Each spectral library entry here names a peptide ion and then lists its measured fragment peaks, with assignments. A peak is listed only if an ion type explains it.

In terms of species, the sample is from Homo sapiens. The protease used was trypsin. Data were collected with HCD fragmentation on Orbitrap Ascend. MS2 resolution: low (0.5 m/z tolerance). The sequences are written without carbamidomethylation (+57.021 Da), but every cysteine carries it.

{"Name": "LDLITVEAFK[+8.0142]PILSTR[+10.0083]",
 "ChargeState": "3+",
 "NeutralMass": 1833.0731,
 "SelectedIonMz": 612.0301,
 "peaks": [[201.08,31,"a(2)"],[229.05,34,"b(2)"],[342.20,20,"b(3)"],[481.45,15,"y(8)-H2O++"],[486.21,14,"y(4)"],[525.66,20,"y(9)++"],[590.33,29,"y(10)++"],[639.76,22,"y(11)++"],[690.44,100,"y(12)++"],[696.44,97,"y(6)"],[697.44,33,"y(6) isotope"],[746.96,56,"y(13)++"],[803.46,39,"y(14)++"],[832.58,30,"y(7)"],[860.97,41,"y(15)++"],[979.58,32,"y(8)"],[1050.59,26,"y(9)"],[1179.66,28,"y(10)"],[1278.85,14,"y(11)"]]}
Conf.: 0.99

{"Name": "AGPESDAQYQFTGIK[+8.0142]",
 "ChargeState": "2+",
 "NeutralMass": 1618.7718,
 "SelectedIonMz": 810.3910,
 "peaks": [[136.05,9,"Y immonium"],[137.08,10,"y(1)-H2O"],[155.11,20,"y(1)"],[226.09,8,"b(3)"],[325.21,17,"y(3)"],[327.14,8,"a(4)"],[355.15,9,"b(4)"],[426.24,28,"y(4)"],[539.21,11,"b(6)-H2O"],[557.25,9,"b(6)"],[573.42,39,"y(5)"],[628.33,9,"b(7)"],[684.44,11,"y(6)-NH3"],[701.51,26,"y(6)"],[737.53,33,"y(13)-H2O++"],[746.34,71,"y(13)++"],[756.43,7,"b(8)"],[774.94,12,"y(14)++"],[864.54,68,"y(7)"],[975.53,13,"y(8)-NH3"],[992.57,51,"y(8)"],[1063.64,63,"y(9)"],[1178.60,58,"y(10)"],[1247.63,10,"y(11)-H2O"],[1265.64,100,"y(11)"],[1266.70,7,"y(11) isotope"],[1376.68,10,"y(12)-H2O"],[1394.70,29,"y(12)"]]}
Conf.: 0.99

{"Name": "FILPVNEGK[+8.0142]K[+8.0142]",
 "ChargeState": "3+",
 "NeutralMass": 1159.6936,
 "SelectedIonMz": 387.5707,
 "peaks": [[120.09,100,"F immonium"],[137.10,38,"y(1)-H2O"],[155.11,15,"y(1)"],[175.10,17,"y(3)++"],[233.17,47,"a(2)"],[244.14,9,"b(2)-NH3"],[261.15,21,"b(2)"],[348.21,10,"y(3)"],[385.41,7,"y(7)-H2O++"],[394.21,39,"y(7)++"],[459.35,8,"y(4)-H2O"],[477.29,10,"y(4)"],[574.27,7,"y(5)-NH3"],[591.41,30,"y(5)"],[690.47,30,"y(6)"],[691.34,6,"y(6) isotope"],[787.52,23,"y(7)"]]}
Conf.: 0.99

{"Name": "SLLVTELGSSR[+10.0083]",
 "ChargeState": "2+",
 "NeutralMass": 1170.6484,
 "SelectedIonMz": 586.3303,
 "peaks": [[173.17,45,"a(2)"],[183.16,9,"b(2)-H2O"],[185.15,17,"y(1)"],[201.07,46,"b(2)"],[314.16,31,"b(3)"],[416.23,22,"y(4)"],[477.29,8,"y(9)-H2O++"],[529.34,27,"y(5)"],[658.38,18,"y(6)"],[741.37,7,"y(7)-H2O"],[759.43,100,"y(7)"],[760.50,7,"y(7) isotope"],[858.50,62,"y(8)"],[954.58,13,"y(9)-NH3"],[971.57,34,"y(9)"]]}
Conf.: 0.99

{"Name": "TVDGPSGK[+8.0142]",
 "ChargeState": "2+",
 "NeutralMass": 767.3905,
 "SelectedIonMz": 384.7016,
 "peaks": [[155.00,7,"y(1)"],[173.08,100,"a(2)"],[201.00,8,"b(2)"],[212.13,12,"y(2)"],[299.14,6,"y(3)"],[396.20,20,"y(4)"],[435.20,4,"y(5)-H2O"],[453.22,40,"y(5)"],[550.24,8,"y(6)-H2O"],[568.29,58,"y(6)"]]}
Conf.: 0.99

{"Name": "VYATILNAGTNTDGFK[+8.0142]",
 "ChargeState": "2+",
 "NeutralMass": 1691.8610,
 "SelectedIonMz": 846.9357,
 "peaks": [[155.14,7,"y(1)"],[235.07,52,"a(2)"],[263.10,46,"b(2)"],[334.10,19,"b(3)"],[359.15,20,"y(3)"],[417.23,33,"b(4)-H2O"],[435.15,19,"b(4)"],[474.26,12,"y(4)"],[520.35,8,"a(5)"],[530.29,24,"b(5)-H2O"],[548.25,7,"b(5)"],[575.36,11,"y(5)"],[643.40,7,"b(6)-H2O"],[689.30,14,"y(6)"],[790.38,13,"y(7)"],[918.46,39,"y(9)"],[1014.52,8,"y(10)-H2O"],[1015.48,16,"y(10)-NH3"],[1032.51,78,"y(10)"],[1127.53,8,"y(11)-H2O"],[1128.57,11,"y(11)-NH3"],[1145.60,100,"y(11)"],[1258.64,31,"y(12)"],[1359.65,17,"y(13)"],[1430.68,22,"y(14)"]]}
Conf.: 0.99